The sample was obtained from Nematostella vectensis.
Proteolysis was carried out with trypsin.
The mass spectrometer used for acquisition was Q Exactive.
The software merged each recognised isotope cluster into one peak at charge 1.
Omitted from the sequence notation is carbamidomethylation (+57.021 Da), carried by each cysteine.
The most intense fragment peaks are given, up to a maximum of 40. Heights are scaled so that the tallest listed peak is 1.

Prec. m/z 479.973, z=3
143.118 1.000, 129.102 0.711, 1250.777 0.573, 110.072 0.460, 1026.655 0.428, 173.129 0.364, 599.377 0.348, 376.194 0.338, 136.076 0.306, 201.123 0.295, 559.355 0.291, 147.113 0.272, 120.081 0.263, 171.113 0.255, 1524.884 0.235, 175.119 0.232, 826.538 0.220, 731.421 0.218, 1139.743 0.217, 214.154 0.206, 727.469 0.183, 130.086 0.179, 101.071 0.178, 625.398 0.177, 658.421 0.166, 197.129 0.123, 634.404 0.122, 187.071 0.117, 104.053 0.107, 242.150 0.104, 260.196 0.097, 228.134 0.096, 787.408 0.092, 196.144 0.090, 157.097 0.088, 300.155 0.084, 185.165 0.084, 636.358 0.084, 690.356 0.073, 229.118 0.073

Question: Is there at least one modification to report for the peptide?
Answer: Negative.

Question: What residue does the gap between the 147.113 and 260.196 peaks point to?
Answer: The two peaks differ by 113.083; this matches leucine or isoleucine (L/I), residue mass 113.084.

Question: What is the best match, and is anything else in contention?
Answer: {"AVQLSIVKPEILK": "almost certain, 99%"}

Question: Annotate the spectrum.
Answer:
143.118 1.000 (a2), 129.102 0.711 (y1-H2O), 1250.777 0.573 (y11-NH3), 110.072 0.460 (n/a), 1026.655 0.428 (y9), 173.129 0.364 (LS-CO internal), 599.377 0.348 (y5), 376.194 0.338 (n/a), 136.076 0.306 (n/a), 201.123 0.295 (LS internal), 559.355 0.291 (n/a), 147.113 0.272 (y1), 120.081 0.263 (n/a), 171.113 0.255 (b2), 1524.884 0.235 (n/a), 175.119 0.232 (n/a), 826.538 0.220 (y7), 731.421 0.218 (n/a), 1139.743 0.217 (y10), 214.154 0.206 (QL-CO internal), 727.469 0.183 (y6), 130.086 0.179 (y1-NH3), 101.071 0.178 (imm(Q)), 625.398 0.177 (y11-H2O(2+)), 658.421 0.166 (n/a), 197.129 0.123 (n/a), 634.404 0.122 (y11(2+)), 187.071 0.117 (n/a), 104.053 0.107 (n/a), 242.150 0.104 (QL internal), 260.196 0.097 (y2), 228.134 0.096 (VQ internal), 787.408 0.092 (n/a), 196.144 0.090 (n/a), 157.097 0.088 (n/a), 300.155 0.084 (n/a), 185.165 0.084 (n/a), 636.358 0.084 (n/a), 690.356 0.073 (n/a), 229.118 0.073 (n/a)

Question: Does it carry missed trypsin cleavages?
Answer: Zero.

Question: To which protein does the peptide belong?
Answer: HECT-type E3 ubiquitin transferase (NEMVEDRAFT_v1g161803, A7RR93), residues 647 to 659.